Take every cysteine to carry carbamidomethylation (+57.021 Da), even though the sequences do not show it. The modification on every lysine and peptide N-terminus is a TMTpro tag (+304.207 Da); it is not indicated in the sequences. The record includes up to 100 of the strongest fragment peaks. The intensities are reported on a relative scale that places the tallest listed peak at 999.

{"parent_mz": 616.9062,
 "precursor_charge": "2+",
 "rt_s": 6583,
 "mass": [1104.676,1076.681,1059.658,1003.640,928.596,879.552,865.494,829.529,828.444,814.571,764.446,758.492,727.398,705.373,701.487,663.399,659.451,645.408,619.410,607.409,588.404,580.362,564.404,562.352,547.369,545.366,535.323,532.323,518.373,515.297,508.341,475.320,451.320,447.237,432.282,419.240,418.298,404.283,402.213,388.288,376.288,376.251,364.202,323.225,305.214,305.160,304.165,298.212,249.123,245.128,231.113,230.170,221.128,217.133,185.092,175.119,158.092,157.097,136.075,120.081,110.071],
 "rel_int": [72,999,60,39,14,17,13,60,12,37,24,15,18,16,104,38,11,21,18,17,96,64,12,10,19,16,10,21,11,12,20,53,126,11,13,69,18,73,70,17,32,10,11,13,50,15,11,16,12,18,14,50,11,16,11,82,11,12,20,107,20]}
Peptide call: VAIIIPFR (uncertain, 50%); else VAILIPFR (uncertain, 50%)
Peak assignments (top candidate):
175.119 y1
419.240 y3
532.323 y4
645.408 y5
758.492 y6
829.529 y7
404.283 b1
475.320 b2
588.404 b3
701.487 b4
814.571 b5
158.092 y1-NH3
305.160 y2-NH3
402.213 y3-NH3
515.297 y4-NH3
376.288 a1
298.212 int(AII)
120.081 immonium F
305.214 whole tag

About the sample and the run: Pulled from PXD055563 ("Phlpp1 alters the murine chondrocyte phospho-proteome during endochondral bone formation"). The sample was obtained from Mus musculus. The sample: material: chondrocytes; extract: total protein (unenriched); fraction: 01. The proteins underwent trypsin digestion. The spectra were recorded on Orbitrap Fusion Lumos.